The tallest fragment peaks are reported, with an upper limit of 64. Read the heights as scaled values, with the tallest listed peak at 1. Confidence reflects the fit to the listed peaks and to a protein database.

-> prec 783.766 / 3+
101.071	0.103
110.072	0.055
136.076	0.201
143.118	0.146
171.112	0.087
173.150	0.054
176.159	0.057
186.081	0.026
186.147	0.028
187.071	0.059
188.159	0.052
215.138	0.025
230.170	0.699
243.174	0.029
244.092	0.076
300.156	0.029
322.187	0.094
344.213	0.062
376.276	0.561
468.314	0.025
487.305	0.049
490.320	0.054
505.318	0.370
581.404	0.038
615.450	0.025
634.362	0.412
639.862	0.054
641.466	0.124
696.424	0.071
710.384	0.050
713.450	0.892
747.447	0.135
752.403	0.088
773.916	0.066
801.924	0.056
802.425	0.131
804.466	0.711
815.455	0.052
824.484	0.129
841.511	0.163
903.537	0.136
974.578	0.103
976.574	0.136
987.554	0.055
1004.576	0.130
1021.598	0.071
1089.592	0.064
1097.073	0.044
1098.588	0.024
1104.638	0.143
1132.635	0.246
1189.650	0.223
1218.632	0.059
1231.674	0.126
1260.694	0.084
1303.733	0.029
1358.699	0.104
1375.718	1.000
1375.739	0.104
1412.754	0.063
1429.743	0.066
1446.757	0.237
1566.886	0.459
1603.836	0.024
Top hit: [TMT6plex]-VRIDQYQGADAVGLEEK[TMT6plex], probability 99%
Molecular formula: C97[13C]8H171N25[15N]2O33; Calculated monoisotopic mass: 2348.2742 Da; Protein match: Thioredoxin-like protein 1 (TXNL1, O43396); Residues: 86-102; Organism: Homo sapiens; Precursor neutral mass: 2348.276 Da; Order not fixed by the main ion series: V1-R2, I3-D4
Peak labels: 376.276 is y(1) | 505.318 is y(2) | 634.362 is y(3) | 747.447 is y(4) | 804.466 is y(5) | 903.537 is y(6) | 974.578 is y(7) | 1089.592 is y(8) | 243.174 is b(2)²⁺ | 713.450 is b(4) | 841.511 is b(5) | 1004.576 is b(6) | 1132.635 is b(7) | 1189.650 is b(8) | 1260.694 is b(9) | 1375.718 is b(10) | 1446.757 is b(11) | 801.924 is b(13)²⁺ | 487.305 is y(2)-H2O | 468.314 is b(2)-NH3 | 581.404 is b(3)-NH3 | 696.424 is b(4)-NH3 | 824.484 is b(5)-NH3 | 987.554 is b(6)-NH3 | 1358.699 is b(10)-NH3 | 1429.743 is b(11)-NH3 | 976.574 is a(6) | 1104.638 is a(7) | 143.118 is internal-AV-CO | 171.112 is internal-AV | 187.071 is internal-AD | 244.092 is internal-DQ | 300.156 is internal-GLE | 101.071 is imm(Q) | 136.076 is imm(Y) | 230.170 is whole tag

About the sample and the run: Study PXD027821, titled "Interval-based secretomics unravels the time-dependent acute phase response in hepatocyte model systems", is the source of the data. Species: Homo sapiens. Conditions of this sample: material: secretome (cell culture supernatant). The peptides result from digestion with trypsin. The measurements were made on Q Exactive.